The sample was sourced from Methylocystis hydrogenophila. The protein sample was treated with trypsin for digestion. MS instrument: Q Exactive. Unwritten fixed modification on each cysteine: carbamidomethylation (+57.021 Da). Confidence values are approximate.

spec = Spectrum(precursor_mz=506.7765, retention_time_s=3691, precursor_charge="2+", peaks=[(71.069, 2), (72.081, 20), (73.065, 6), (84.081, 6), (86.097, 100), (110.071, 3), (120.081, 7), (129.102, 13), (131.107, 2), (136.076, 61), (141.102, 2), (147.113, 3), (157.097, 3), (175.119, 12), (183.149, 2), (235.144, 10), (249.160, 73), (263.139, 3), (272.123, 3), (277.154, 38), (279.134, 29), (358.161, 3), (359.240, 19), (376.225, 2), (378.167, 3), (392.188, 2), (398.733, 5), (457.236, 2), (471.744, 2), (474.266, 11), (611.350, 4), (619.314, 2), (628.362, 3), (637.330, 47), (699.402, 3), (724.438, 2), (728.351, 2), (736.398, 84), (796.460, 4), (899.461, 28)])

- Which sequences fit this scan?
  IYVYDLAR
Conf.: 0.99
Competing matches: nothing close

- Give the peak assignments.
  72.081 (immonium V), 86.097 (immonium L/I), 136.076 (immonium Y), 175.119 (y1), 235.144 (internal YV-CO), 249.160 (a2), 263.139 (internal YV), 277.154 (b2), 359.240 (y3), 376.225 (b3), 378.167 (internal VYD), 457.236 (y4-NH3), 474.266 (y4), 619.314 (y5-H2O), 637.330 (y5), 736.398 (y6), 899.461 (y7)

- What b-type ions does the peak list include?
  b2 and b3.

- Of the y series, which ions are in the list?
  y1, y3, y4, y5, y6 and y7.

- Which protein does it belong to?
  Glycosyl transferase family 36 (LMG27198_26260, A0A9W6GVG6, Methylocystis echinoides), residues 1126 to 1133; it is shared, with other genes numbering 2.